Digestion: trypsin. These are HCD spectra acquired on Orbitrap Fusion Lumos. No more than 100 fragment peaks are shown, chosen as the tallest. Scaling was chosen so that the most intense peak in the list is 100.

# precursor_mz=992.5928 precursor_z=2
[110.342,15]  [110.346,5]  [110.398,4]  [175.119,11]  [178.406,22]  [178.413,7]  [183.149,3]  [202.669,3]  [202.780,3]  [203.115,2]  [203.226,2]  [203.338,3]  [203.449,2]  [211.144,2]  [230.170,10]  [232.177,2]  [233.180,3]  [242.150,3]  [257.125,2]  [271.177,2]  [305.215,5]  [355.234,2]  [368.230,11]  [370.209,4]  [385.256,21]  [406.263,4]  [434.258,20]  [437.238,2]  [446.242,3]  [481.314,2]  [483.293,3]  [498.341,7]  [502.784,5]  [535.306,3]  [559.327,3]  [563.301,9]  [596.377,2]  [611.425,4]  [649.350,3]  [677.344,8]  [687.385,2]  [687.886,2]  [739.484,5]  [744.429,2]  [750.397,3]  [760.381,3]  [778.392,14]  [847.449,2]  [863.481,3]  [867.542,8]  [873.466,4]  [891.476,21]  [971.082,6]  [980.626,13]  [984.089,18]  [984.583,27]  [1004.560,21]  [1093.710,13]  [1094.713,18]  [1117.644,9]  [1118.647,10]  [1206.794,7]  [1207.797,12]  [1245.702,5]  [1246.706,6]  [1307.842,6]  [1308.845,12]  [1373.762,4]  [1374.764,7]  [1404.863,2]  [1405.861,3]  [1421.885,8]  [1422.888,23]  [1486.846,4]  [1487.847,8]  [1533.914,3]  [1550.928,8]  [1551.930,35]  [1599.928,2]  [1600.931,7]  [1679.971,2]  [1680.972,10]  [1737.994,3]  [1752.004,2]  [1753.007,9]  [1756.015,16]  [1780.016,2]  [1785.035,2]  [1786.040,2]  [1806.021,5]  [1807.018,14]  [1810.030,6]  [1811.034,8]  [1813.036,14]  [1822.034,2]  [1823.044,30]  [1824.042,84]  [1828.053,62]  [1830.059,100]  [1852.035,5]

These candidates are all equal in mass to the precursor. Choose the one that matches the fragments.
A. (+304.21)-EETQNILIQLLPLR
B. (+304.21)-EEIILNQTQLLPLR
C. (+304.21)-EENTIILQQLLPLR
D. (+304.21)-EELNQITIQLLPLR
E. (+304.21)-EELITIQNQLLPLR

The answer is C, (+304.21)-EENTIILQQLLPLR. Count the b and y ions that match: 14 for A, 14 for B, 23 for C, 14 for D and 14 for E.

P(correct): 0.99
Explained peaks: 175.119 = y1, 271.177 = y2-NH3, 305.215 = cleaved tag, 355.234 = internal ILQ, 368.230 = y3-NH3, 370.209 = internal LQQ, 385.256 = y3, 406.263 = a1, 434.258 = b1, 481.314 = y4-NH3, 483.293 = internal ILQQ, 498.341 = y4, 535.306 = a2, 563.301 = b2, 611.425 = y5, 649.350 = a3, 677.344 = b3, 739.484 = y6, 750.397 = a4, 760.381 = b4-H2O, 778.392 = b4, 863.481 = a5, 867.542 = y7, 873.466 = b5-H2O, 891.476 = b5, 980.626 = y8, 984.089 = prec-NH3 2+, 984.583 = prec-NH3 2+ isotope, 1004.560 = b6, 1093.710 = y9, 1117.644 = b7, 1118.647 = b7 isotope, 1206.794 = y10, 1245.702 = b8, 1246.706 = b8 isotope, 1307.842 = y11, 1373.762 = b9, 1374.764 = b9 isotope, 1404.863 = y12-NH3, 1405.861 = y12-NH3 isotope, 1421.885 = y12, 1486.846 = b10, 1533.914 = y13-NH3, 1550.928 = y13, 1599.928 = b11, 1679.971 = b12-NH3